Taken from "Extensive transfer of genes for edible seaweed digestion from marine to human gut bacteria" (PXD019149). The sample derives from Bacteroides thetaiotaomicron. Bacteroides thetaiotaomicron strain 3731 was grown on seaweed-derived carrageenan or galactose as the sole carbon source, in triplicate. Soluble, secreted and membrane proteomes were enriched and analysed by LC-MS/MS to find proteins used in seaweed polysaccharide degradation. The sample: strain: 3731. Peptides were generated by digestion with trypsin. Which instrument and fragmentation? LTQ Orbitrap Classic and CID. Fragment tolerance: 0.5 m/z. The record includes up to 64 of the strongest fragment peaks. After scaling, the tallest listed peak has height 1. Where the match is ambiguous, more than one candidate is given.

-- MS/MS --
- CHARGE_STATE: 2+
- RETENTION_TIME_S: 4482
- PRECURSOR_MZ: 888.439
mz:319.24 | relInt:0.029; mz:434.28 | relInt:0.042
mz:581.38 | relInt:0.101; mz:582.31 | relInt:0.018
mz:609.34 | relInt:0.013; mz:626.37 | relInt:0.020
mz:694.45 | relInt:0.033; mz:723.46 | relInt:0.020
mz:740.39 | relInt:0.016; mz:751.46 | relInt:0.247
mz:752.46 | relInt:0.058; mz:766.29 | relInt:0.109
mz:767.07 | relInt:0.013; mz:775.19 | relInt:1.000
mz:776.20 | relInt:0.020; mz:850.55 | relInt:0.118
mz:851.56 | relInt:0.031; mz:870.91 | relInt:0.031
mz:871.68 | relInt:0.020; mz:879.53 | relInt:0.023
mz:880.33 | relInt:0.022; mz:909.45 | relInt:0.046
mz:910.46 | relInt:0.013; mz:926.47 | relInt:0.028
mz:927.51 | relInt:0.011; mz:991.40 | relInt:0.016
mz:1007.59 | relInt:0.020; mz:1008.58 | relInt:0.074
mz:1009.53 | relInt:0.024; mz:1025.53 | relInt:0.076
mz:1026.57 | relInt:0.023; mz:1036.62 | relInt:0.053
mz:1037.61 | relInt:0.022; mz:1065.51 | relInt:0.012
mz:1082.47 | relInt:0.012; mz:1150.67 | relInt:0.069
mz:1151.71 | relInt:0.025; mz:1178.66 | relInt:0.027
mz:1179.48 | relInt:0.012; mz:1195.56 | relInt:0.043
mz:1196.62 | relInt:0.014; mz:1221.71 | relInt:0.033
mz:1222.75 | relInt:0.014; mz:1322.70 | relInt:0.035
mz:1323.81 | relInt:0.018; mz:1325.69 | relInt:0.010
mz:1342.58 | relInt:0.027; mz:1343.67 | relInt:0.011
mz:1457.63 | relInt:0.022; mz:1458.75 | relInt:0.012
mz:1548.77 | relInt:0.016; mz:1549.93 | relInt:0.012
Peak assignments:
319.24	y(3)+ +SGR
434.28	y(4)+ +D
581.38	y(5)+ +F
694.45	y(6)+ +L
751.46	y(7)+ +G
850.55	y(8)+ +V
1036.62	y(9)+ +W
1150.67	y(10)+ +N
1221.71	y(11)+ +A
1322.70	y(12)+ +T
775.19	y(14)++ +PE
626.37	b(6)+
740.39	b(7)+ +N
926.47	b(8)+ +W
1025.53	b(9)+ +V
1195.56	b(11)+ +GL
766.29	y(14)-H2O++
609.34	b(6)-NH3+
723.46	b(7)-NH3+
909.45	b(8)-NH3+
1007.59	b(9)-H2O+
1008.58	b(9)-NH3+
1178.66	b(11)-NH3+
1325.69	b(12)-NH3+
879.53	parent-H2O++
582.31	y(5)+ isotope
752.46	y(7)+ isotope
851.56	y(8)+ isotope
910.46	b(8)-NH3+ isotope
927.51	b(8)+ isotope
1009.53	b(9)-NH3+ isotope
1026.57	b(9)+ isotope
1037.61	y(9)+ isotope
1151.71	y(10)+ isotope
1179.48	b(11)-NH3+ isotope
1196.62	b(11)+ isotope
1222.75	y(11)+ isotope
1323.81	y(12)+ isotope
Top candidate: LNPETANWVGLFDSGR, confident, 99%
Modified residues: none
Calculated monoisotopic mass: 1774.8638 Da
Explained intensity: 91%
Cleavages seen: 11 of 15
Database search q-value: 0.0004
Precursor neutral mass: 1774.863 Da
Order not shown by the fragments: L1-N2, P3-E4, S14-R16